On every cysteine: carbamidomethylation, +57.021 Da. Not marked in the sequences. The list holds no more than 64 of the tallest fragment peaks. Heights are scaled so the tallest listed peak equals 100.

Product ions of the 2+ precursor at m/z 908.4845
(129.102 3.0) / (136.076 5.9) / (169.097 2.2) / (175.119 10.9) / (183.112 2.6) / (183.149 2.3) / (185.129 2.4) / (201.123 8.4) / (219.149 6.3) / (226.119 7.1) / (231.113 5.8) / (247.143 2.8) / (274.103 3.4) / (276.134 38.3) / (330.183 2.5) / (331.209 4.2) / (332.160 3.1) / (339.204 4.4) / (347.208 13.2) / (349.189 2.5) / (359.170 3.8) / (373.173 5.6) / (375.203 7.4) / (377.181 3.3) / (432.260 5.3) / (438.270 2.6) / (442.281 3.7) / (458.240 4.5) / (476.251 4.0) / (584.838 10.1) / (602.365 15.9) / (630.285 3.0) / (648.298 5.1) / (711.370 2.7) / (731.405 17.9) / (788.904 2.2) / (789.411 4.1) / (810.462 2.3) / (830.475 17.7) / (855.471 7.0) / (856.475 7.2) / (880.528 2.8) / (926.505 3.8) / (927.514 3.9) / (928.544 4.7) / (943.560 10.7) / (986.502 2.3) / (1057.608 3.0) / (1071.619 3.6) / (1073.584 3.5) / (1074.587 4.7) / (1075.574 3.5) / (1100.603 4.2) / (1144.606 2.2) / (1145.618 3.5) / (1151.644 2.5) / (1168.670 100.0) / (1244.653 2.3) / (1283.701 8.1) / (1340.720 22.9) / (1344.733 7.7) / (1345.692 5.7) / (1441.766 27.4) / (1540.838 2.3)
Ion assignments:
| m/z | ion |
|---|---|
| 175.119 | y1 |
| 183.112 | int(VT-H2O) |
| 201.123 | int(VT) |
| 219.149 | int(FV-CO) |
| 226.119 | int(PQ) |
| 247.143 | int(FV) |
| 274.103 | int(TGD) |
| 276.134 | b3 |
| 331.209 | y3 |
| 339.204 | int(PQL) |
| 347.208 | a4 |
| 375.203 | b4 |
| 432.260 | y4 |
| 438.270 | int(PQLV) |
| 458.240 | b5-H2O |
| 476.251 | b5 |
| 584.838 | y11^2 |
| 602.365 | y6 |
| 630.285 | b7-H2O |
| 648.298 | b7 |
| 731.405 | y7 |
| 830.475 | y8 |
| 943.560 | y9 |
| 986.502 | b10 |
| 1071.619 | y10 |
| 1151.644 | y11-NH3 |
| 1168.670 | y11 |
| 1283.701 | y12 |
| 1340.720 | y13 |
| 1441.766 | y14 |
| 1540.838 | y15 |
Candidates:
#1 AGFVTGDPQLVEGLTGVR, 0.99
Modifications: none; Theoretical neutral mass: 1814.9527 Da; Precursor mass error: +1.0 ppm; Explained intensity: 75%; Bond coverage: 13 of 17; Protein match: Aminotransferase (dapC, Q0RCS6); Measured neutral mass: 1814.954 Da
Probable second peptide in the scan: LGSDVPFPLTGGTALGTGR, charge 2, m/z 908.49; its peaks: b4 373.173, b9 926.505, y12 1100.603, y14 1344.733

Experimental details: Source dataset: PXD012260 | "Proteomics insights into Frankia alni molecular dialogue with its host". Organism(s): Frankia alni ACN14a. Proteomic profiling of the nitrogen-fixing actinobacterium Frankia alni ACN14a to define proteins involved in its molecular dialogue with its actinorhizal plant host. Experimental condition: strain: ACN14a. The peptides result from digestion with trypsin. Instrument = Q Exactive.